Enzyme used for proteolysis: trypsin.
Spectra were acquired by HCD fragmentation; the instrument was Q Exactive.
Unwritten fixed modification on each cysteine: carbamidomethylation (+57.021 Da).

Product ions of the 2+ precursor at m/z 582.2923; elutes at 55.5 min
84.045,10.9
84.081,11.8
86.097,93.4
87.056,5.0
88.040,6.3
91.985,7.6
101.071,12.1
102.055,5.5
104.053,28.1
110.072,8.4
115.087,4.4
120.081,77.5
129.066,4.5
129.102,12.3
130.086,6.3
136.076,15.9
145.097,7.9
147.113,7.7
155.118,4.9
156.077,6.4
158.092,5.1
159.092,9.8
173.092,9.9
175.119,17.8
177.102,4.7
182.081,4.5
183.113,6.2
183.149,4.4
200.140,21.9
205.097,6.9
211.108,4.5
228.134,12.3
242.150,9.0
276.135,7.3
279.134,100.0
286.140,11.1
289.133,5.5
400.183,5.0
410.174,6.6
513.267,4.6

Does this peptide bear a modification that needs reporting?
No, there is none to report.

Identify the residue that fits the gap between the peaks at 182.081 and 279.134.
The two peaks differ by 97.053; this matches proline (P), residue mass 97.053.

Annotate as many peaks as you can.
mz,ion
182.081,y1
279.134,y2
410.174,y3
228.134,b2
400.183,b4
513.267,b5
211.108,b2-NH3
87.056,a1
200.140,a2
242.150,int LQ
286.140,int LDG
84.045,imm. Q-NH3
86.097,imm. L/I
88.040,imm. D
101.071,imm. Q
104.053,imm. M
136.076,imm. Y

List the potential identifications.
NLDGLLQMPY, 0.99

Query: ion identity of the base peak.
You are looking at y2 at m/z 279.134, which corresponds to the last 2 residues (PY), charge 1+.

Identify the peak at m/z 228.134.
Identity of m/z 228.134: b2 - the first 2 residues (NL), charge 1+.

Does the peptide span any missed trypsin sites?
Missed cleavages: none.